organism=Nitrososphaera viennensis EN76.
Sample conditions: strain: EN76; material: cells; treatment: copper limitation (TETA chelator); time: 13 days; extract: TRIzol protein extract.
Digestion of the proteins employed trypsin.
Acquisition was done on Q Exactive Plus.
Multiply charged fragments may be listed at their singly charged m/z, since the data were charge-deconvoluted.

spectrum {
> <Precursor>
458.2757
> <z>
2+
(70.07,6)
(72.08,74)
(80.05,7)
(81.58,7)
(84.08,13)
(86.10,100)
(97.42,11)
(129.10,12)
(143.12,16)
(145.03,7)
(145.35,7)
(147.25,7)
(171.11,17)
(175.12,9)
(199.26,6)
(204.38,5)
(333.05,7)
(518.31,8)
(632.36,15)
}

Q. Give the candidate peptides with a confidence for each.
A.
1) VALNLVMR | 99%

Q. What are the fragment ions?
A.
72.08: immonium V
86.10: immonium L/I
143.12: a(2)
171.11: b(2)
175.12: y(1)
518.31: y(4)
632.36: y(5)

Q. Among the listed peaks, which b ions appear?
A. b2.

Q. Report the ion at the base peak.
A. The ion immonium L/I accounts for m/z 86.10: the immonium ion of leucine or isoleucine.